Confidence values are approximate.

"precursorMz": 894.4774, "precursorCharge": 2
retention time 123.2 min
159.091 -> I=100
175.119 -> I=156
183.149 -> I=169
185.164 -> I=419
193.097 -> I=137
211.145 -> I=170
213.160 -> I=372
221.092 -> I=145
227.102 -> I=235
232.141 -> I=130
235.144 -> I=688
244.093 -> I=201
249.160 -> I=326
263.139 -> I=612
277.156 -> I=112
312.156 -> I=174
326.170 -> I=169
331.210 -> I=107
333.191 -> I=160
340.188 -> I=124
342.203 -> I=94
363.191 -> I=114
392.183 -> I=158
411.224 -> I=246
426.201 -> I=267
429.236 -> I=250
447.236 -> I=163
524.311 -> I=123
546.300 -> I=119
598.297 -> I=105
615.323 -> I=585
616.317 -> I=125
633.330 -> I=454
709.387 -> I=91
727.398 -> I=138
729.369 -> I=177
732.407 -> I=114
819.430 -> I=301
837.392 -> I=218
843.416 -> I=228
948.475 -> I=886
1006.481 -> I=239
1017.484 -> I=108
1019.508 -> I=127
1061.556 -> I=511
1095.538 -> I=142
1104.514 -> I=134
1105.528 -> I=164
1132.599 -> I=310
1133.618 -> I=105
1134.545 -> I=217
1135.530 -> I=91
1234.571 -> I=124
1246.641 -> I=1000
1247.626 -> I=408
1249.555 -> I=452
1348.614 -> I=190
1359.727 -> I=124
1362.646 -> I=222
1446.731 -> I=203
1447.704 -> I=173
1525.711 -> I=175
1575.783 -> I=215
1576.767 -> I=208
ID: VIESINAIESVSTNVGR (prob. 0.99)
Modifications: none; Elemental formula: C75H130N22O28; Calculated monoisotopic mass: 1786.9425 Da; Precursor error: -1.3 ppm; Bonds covered: 14 of 16; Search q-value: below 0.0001; Neutral mass: 1786.940 Da
Fragment annotation: 175.119 y1, 185.164 a2, 213.160 b2, 232.141 y2, 331.210 y3, 342.203 b3, 411.224 b4-H2O, 429.236 b4, 524.311 b5-H2O, 546.300 y5, 615.323 y6-H2O, 633.330 y6, 709.387 b7-H2O, 727.398 b7, 732.407 y7, 819.430 y8, 948.475 y9, 1061.556 y10, 1132.599 y11, 1246.641 y12, 1359.727 y13, 1575.783 y15
Probably co-isolated: YVYLDQYNNPANWK (2+), giving 263.139 b2, 333.191 y2, 426.201 b3, 447.236 y3, 729.369 y6, 843.416 y7, 1006.481 y8, 1249.555 y10, 1362.646 y11, 1525.711 y12

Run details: Organism: Aquifex aeolicus. Experimental condition: strain: VF5; material: cells; medium: SME mineral medium with thiosulfate under H2/CO2; time: late exponential phase; extract: total protein extract (5% SDS), S-Trap digestion. Digestion protease: trypsin. MS/MS on Q Exactive, fragmentation by HCD.